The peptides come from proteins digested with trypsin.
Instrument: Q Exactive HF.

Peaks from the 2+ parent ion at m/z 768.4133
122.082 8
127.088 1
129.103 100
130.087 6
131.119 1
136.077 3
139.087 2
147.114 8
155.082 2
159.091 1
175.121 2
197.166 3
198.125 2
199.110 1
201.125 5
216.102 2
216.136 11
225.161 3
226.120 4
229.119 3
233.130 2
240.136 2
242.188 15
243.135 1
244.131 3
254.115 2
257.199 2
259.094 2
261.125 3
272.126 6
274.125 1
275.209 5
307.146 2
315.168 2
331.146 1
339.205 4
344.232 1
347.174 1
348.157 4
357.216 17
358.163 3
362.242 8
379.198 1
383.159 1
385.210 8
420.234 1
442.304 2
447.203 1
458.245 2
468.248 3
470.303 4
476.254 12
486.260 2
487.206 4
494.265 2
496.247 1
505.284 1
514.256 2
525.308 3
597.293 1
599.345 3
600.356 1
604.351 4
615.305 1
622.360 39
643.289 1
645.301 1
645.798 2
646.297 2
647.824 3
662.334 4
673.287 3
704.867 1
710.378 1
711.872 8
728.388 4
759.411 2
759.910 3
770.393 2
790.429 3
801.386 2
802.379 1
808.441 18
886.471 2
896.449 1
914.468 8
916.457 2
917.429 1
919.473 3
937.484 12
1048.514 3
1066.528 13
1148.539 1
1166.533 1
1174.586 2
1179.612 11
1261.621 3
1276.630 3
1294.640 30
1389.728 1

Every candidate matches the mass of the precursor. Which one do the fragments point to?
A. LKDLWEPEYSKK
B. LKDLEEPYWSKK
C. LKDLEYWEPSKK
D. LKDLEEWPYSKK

Final answer: D, LKDLEEWPYSKK.

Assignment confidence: 0.99
Annotated peaks: 147.11 (y1 +K) | 275.21 (y2 +K) | 362.24 (y3 +S) | 525.31 (y4 +Y) | 622.36 (y5 +P) | 808.44 (y6 +W) | 937.48 (y7 +E) | 1066.53 (y8 +E) | 1179.61 (y9 +L) | 1294.64 (y10 +D) | 647.82 (y10++) | 711.87 (y11++ +K) | 242.19 (b2 +LK) | 357.22 (b3 +D) | 470.30 (b4 +L) | 599.35 (b5 +E) | 728.39 (b6 +E) | 914.47 (b7 +W) | 1174.59 (b9 +PY) | 1261.62 (b10 +S) | 129.10 (y1-H2O) | 130.09 (y1-NH3) | 257.20 (y2-H2O) | 344.23 (y3-H2O) | 604.35 (y5-H2O) | 790.43 (y6-H2O) | 919.47 (y7-H2O) | 1048.51 (y8-H2O) | 1276.63 (y10-H2O) | 225.16 (b2-NH3) | 339.21 (b3-H2O) | 710.38 (b6-H2O) | 896.45 (b7-H2O) | 442.30 (a4) | 886.47 (a7) | 759.41 (p-H2O++) | 198.13 (internal SK-H2O) | 201.13 (internal DL-CO) | 216.14 (internal SK) | 229.12 (internal DL) | 233.13 (internal PY-CO) | 243.14 (internal LE) | 244.13 (internal KD) | 259.09 (internal EE) | 261.13 (internal PY) | 348.16 (internal PYS) | 358.16 (internal DLE) | 379.20 (internal YSK) | 447.20 (internal WPY) | 476.25 (internal PYSK) | 486.26 (internal KDLE) | 487.21 (internal DLEE) | 136.08 (immonium Y) | 159.09 (immonium W) | 759.91 (p-H2O++ 13C)